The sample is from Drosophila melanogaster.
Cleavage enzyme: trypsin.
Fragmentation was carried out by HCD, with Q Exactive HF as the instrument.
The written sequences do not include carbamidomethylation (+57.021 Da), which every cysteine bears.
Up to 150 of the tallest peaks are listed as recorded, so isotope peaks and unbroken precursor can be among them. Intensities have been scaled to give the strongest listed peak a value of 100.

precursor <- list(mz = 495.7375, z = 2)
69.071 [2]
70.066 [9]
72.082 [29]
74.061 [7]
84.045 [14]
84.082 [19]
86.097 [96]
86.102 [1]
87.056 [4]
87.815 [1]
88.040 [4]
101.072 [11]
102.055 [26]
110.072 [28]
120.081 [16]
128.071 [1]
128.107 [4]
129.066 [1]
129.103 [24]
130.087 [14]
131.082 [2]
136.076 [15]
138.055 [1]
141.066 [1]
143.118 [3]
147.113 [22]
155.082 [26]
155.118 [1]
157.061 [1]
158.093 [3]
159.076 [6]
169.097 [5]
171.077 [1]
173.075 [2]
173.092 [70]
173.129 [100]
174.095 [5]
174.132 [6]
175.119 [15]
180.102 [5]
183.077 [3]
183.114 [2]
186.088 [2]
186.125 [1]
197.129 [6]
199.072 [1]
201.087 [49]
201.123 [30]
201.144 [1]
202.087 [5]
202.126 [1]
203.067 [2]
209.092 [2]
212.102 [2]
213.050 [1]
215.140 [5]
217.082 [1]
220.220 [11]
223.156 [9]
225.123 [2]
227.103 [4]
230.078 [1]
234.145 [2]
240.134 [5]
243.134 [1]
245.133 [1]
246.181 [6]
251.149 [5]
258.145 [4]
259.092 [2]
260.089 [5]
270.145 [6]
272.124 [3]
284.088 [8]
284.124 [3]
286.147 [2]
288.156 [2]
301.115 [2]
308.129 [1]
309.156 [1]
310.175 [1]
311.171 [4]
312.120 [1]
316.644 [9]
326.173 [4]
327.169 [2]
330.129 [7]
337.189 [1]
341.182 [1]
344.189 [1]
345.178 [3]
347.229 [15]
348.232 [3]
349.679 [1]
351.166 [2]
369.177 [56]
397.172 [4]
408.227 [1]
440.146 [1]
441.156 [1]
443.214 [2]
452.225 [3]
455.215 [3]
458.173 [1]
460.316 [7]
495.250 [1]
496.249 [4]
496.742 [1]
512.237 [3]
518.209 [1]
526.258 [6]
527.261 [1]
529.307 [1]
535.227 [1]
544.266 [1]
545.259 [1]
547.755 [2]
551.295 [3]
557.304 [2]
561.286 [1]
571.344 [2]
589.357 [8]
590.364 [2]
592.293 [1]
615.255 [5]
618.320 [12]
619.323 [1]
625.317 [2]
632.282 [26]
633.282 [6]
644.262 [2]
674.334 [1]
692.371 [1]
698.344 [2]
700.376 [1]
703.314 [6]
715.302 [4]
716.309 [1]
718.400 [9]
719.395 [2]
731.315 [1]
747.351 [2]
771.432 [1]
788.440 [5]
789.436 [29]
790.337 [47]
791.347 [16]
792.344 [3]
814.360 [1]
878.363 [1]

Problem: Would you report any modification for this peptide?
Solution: No, nothing to report.

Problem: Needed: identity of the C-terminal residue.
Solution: R, that is, arginine.

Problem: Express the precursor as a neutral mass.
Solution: Neutral mass = 2 × (m/z − 1.00728) = 989.460 Da.

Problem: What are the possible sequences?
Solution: TVSAPNMDR (very strong, 98%)

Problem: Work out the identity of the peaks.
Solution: {"70.07": "imm. P", "72.08": "imm. V", "74.06": "a1", "87.06": "imm. N", "88.04": "imm. D", "158.09": "y1-NH3", "173.13": "a2", "174.13": "a2+i", "175.12": "y1", "183.11": "b2-H2O", "201.12": "b2", "202.13": "b2+i", "240.13": "internal VSA-H2O", "258.15": "internal VSA", "270.15": "b3-H2O", "288.16": "b3", "308.13": "y5-NH3²⁺", "316.64": "y5²⁺", "341.18": "b4-H2O", "518.21": "y4-NH3", "535.23": "y4", "615.26": "y5-NH3", "632.28": "y5", "633.28": "y5+i", "703.31": "y6", "790.34": "y7", "791.35": "y7+i", "792.34": "y7+2i"}

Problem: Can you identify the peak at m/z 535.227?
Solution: m/z 535.227: y4, the last 4 residues (NMDR), charge 1+.